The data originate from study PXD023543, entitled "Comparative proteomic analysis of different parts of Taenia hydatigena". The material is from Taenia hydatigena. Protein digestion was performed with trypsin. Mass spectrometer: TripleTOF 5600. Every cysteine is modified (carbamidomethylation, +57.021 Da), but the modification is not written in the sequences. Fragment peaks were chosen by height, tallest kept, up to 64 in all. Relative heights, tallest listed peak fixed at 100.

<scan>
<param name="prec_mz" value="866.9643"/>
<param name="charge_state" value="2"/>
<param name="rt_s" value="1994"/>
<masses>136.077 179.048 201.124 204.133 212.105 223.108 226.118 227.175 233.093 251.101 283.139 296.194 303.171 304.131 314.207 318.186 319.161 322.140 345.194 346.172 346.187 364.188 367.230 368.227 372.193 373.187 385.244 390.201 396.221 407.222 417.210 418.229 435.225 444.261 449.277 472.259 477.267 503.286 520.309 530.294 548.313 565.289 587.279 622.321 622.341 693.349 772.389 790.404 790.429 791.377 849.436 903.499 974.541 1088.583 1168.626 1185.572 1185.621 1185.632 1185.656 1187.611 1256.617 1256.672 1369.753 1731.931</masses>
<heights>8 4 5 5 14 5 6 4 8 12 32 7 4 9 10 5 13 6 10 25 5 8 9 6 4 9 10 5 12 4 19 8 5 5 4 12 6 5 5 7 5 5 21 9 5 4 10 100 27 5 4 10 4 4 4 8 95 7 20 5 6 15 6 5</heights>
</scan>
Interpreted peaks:
ion	m/z
y2 +GK	204.13
y3 +D	319.16
y4 +V	418.23
y5 +F	565.29
y6 +G	622.32
y7 +A	693.35
y8 +P	790.40
y9 +I	903.50
y10 +A	974.54
y11 +N	1088.58
y12 +P	1185.63
y13 +A	1256.67
y14 +L	1369.75
b2 +YS	251.10
b3 +I	364.19
b4 +L	477.27
b5 +A	548.31
b12	1168.63
y8-H2O	772.39
b2-H2O	233.09
b3-H2O	346.17
b5-H2O	530.29
a2	223.11
a4	449.28
internal PAG	226.12
internal APN	283.14
internal SIL	314.21
internal PAGF	373.19
internal SILA	385.24
internal PAGFV	472.26
internal PAGFVD	587.28
imm Y	136.08
Putative peptide: YSILAPNAIPAGFVDGK
Confidence: near certain
Precursor mass error: -3.2 ppm
Bond coverage: 14 of 16
From protein: Paramyosin (TASK_LOCUS8667, A0A0R3WD41)
Precursor neutral mass: 1731.914 Da